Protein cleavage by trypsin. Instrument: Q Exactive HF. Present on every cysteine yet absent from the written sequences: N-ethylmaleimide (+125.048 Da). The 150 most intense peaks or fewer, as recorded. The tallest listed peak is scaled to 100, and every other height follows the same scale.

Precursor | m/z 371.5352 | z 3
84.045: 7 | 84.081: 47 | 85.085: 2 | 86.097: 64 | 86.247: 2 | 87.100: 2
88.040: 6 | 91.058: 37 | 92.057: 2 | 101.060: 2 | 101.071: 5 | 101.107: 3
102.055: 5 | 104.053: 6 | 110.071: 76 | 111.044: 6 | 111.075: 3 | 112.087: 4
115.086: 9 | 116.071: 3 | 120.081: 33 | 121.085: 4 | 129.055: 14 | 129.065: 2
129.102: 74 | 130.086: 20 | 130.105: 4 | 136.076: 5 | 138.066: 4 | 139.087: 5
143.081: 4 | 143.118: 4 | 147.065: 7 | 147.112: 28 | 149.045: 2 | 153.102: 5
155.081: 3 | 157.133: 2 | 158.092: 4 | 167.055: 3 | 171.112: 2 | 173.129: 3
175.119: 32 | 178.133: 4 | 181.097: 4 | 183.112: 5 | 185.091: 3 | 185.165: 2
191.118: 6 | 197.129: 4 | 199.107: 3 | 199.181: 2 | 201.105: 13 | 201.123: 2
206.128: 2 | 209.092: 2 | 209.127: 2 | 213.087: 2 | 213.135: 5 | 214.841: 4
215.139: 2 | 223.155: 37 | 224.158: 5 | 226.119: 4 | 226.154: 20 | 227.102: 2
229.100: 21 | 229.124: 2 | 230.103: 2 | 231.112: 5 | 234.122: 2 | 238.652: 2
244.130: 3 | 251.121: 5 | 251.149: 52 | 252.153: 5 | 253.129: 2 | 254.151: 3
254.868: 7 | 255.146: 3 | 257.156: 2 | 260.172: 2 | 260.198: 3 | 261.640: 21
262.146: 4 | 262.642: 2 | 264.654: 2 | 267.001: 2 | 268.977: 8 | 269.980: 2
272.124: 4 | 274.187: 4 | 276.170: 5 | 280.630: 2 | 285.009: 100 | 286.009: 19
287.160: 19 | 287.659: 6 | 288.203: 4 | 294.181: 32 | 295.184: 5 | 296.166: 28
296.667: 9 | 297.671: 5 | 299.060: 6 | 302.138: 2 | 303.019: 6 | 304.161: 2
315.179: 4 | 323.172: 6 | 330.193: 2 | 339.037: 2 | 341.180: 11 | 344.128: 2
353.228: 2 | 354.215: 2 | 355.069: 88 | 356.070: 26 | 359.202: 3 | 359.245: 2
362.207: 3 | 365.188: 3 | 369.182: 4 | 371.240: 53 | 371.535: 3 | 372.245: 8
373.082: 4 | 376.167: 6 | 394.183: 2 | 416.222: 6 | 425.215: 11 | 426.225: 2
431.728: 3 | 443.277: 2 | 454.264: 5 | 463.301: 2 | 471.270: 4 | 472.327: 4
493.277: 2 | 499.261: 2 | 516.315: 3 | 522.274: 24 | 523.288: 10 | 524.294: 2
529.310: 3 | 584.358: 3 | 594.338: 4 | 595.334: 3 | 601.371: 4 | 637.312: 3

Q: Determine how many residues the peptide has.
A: 9 residues in total.

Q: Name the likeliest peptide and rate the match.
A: HLPKDPMFK
Match confidence: confident

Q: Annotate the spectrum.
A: [(110.071, "immonium H"), (129.102, "y(1)-H2O"), (86.097, "immonium L/I"), (251.149, "b(2)"), (84.081, "immonium K-NH3"), (223.155, "a(2)"), (120.081, "immonium F"), (294.181, "y(2)"), (147.112, "y(1)"), (296.166, "b(5)++"), (522.274, "y(4)"), (261.640, "y(4)++"), (130.086, "y(1)-NH3"), (287.160, "b(5)-H2O++"), (341.180, "internal-PKD"), (296.667, "b(5)++ 13C"), (376.167, "internal-PMF"), (104.053, "immonium M"), (287.659, "b(5)-H2O++ 13C"), (88.040, "immonium D"), (252.153, "b(2) 13C"), (295.184, "y(2) 13C"), (224.158, "a(2) 13C"), (454.264, "internal-LPKD"), (276.170, "y(2)-H2O"), (130.105, "y(1)-H2O 13C"), (121.085, "immonium F 13C"), (111.075, "immonium H 13C"), (431.728, "y(7)++"), (101.107, "immonium K"), (371.535, "prec+++"), (344.128, "internal-DPM"), (85.085, "immonium K-NH3 13C"), (330.193, "b(3)-H2O"), (253.129, "y(4)-NH3++"), (87.100, "immonium L/I 13C"), (238.652, "b(4)++")]